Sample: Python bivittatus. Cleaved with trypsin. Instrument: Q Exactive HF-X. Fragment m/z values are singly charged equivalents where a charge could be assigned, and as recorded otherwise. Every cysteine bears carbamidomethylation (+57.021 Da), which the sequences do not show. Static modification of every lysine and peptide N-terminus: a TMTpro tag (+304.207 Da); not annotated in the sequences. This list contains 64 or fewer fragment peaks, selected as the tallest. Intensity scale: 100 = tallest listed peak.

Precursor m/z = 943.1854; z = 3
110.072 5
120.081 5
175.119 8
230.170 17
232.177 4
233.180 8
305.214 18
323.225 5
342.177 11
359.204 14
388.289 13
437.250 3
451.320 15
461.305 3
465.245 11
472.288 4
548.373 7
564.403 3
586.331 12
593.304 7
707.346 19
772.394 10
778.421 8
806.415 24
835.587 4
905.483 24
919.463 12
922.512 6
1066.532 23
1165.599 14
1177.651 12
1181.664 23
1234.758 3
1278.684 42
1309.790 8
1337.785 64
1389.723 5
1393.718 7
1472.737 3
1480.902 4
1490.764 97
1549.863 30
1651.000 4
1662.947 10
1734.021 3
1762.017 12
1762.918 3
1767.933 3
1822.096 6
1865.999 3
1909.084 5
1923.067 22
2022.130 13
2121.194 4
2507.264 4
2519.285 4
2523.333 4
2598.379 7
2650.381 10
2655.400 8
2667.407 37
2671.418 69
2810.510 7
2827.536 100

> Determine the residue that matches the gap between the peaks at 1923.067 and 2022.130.
Observed difference: 99.063. Matching residue: valine (V). Residue mass: 99.068.

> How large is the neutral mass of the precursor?
The neutral mass is 2826.534 Da, from (m/z − 1.00728) × 3.

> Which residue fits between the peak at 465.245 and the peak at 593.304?
Measured gap 128.059 versus residue mass 128.059: a match to glutamine (Q).

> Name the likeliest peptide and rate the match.
1. CQNVVKPDIVFFGENLPSR	very strong, 99%

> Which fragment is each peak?
prec = 2827.536, y13 = 1490.764, b6 = 1337.785, y11 = 1278.684, b8 = 1549.863, b4 = 806.415, b5 = 905.483, y9 = 1066.532, y14 = 1923.067, b3 = 707.346, cleaved tag = 305.214, y3 = 359.204, y10 = 1165.599, y15 = 2022.130, y8 = 919.463, y5 = 586.331, b10 = 1762.017, b1 = 465.245, y3-NH3 = 342.177, b9 = 1662.947, y7 = 772.394, a6 = 1309.790, y1 = 175.119, a4 = 778.421, y12 = 1393.718, b2 = 593.304, b11 = 1909.084, imm(F) = 120.081, y4 = 472.288, y16 = 2121.194, a1 = 437.250, a10 = 1734.021

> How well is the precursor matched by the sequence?
That is an error of -0.1 ppm, since the calculated m/z is 943.1855.